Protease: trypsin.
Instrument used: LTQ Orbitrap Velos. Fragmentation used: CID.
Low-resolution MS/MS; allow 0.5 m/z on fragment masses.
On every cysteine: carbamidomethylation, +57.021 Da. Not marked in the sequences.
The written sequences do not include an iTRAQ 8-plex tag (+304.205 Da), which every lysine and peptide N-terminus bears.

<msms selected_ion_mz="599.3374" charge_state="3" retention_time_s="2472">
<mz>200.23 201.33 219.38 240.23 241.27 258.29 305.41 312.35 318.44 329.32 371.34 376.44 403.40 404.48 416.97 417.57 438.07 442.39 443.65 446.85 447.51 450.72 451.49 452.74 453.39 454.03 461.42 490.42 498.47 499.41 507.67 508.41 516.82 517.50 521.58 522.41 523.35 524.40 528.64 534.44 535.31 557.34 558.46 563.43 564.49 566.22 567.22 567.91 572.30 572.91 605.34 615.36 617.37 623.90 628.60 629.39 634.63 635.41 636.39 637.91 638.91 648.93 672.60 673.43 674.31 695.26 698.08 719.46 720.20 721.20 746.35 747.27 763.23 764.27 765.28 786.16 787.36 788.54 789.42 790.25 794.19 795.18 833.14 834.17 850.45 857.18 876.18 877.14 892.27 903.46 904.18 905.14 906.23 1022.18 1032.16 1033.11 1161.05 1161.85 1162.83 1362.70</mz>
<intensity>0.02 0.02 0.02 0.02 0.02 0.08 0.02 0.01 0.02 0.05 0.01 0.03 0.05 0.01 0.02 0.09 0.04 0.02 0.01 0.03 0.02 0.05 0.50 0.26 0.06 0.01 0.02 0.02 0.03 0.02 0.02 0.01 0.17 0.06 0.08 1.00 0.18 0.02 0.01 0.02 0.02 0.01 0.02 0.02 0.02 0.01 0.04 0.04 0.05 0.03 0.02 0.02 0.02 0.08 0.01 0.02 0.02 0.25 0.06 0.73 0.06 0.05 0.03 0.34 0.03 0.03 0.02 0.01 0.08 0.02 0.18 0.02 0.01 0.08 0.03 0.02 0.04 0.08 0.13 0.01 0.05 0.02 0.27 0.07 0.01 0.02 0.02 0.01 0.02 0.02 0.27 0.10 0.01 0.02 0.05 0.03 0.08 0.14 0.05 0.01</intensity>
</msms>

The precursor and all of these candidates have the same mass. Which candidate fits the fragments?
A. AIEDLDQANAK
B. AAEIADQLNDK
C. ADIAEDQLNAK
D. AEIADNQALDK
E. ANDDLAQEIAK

Choice E, ANDDLAQEIAK. In terms of matched b and y ions, the counts are 6 for A, 5 for B, 7 for C, 3 for D and 15 for E.

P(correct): 99%
Annotation:
- 417.57: b5^2
- 446.85: y5^2
- 451.49: y1
- 516.82: b7^2
- 522.41: y2
- 523.35: y2 isotope
- 572.30: b8-H2O^2
- 635.41: y3
- 636.39: y3 isotope
- 637.91: b9^2
- 673.43: b10^2
- 720.20: b4
- 721.20: b4 isotope
- 746.35: y4-H2O
- 747.27: y4-H2O isotope
- 764.27: y4
- 765.28: y4 isotope
- 833.14: b5
- 834.17: b5 isotope
- 904.18: b6
- 905.14: b6 isotope